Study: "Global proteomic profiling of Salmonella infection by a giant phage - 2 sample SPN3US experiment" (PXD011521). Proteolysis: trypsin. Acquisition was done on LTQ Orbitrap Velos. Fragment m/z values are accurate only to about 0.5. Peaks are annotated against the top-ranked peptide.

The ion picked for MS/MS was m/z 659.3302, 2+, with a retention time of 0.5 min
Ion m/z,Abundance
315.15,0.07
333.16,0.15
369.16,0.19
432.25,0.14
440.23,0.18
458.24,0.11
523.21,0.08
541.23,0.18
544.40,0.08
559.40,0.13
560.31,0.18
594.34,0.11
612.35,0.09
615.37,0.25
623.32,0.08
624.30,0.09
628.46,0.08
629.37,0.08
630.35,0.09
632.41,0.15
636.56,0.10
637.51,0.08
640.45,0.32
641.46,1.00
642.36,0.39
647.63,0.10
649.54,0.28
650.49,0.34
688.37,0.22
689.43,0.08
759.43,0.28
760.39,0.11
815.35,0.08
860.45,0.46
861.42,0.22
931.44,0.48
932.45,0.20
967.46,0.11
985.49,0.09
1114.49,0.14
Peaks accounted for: 315.15 (y3-H2O), 333.16 (y3), 369.16 (b4-H2O), 432.25 (y4), 440.23 (b5-H2O), 458.24 (b5), 541.23 (b6-H2O), 559.40 (y11++ or b6), 560.31 (y5), 612.35 (b7-H2O), 630.35 (b7), 650.49 (p-H2O++), 688.37 (y6), 689.43 (y6 isotope), 759.43 (y7), 760.39 (y7 isotope), 860.45 (y8), 861.42 (y8 isotope), 931.44 (y9), 932.45 (y9 isotope), 967.46 (b10-H2O), 985.49 (b10), 1114.49 (b11)
Suggested sequence: EASVATAQQVQ(deam)GK [confident]
PTMs: deamidation on Q11 | Molecular formula: C54H92N16O22 | Monoisotopic mass: 1316.6572 Da | Explained intensity: 56% | Backbone bonds with an ion: 8 of 12 | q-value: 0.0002 | Precursor neutral mass: 1316.646 Da